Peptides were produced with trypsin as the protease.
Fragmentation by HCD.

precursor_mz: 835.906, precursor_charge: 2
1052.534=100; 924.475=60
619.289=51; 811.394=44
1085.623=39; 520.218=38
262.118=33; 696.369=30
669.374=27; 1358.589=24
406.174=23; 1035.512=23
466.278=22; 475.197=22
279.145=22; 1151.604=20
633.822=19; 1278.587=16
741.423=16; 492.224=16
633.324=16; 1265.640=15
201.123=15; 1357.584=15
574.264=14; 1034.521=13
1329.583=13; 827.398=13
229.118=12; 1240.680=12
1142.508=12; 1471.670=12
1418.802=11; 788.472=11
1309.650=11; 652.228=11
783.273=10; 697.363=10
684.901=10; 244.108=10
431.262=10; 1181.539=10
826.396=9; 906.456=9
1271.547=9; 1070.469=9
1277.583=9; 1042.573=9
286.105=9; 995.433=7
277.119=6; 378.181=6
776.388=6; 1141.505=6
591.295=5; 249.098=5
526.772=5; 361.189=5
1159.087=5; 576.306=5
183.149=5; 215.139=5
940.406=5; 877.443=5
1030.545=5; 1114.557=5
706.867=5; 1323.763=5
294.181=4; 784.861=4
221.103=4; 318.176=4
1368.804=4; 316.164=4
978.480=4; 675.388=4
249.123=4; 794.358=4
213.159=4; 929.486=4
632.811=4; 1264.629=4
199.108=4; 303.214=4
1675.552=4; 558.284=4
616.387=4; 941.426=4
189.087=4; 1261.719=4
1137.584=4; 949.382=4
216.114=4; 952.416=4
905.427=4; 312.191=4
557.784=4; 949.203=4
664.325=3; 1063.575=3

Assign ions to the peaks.
y2 +RK: 303.214
y3 +Y: 466.278
y5 +TE: 696.369
y6 +D: 811.394
y7 +L: 924.475
y8 +Q: 1052.534
y8(2+): 526.772
y9 +V: 1151.604
y9(2+): 576.306
y10 +N: 1265.640
y10(2+): 633.324
y11(2+) +F: 706.867
b3 +[Gln->pyro-Glu]-QFF: 406.174
b4 +N: 520.218
b5 +V: 619.289
y6-17: 794.358
y7-18: 906.456
y8-18: 1034.521
y8-17: 1035.512
a3: 378.181
a4: 492.224
a5: 591.295
prec-17(2+): 827.398
int. LD-28: 201.123
int. LD: 229.118
int. FN: 262.118
int. FNV: 361.189
y10(2+)+i: 633.822

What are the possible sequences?
- [Gln->pyro-Glu]-QFFNVQLDTEYRK (90%)

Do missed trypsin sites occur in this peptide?
1, on the C-terminal side of R12.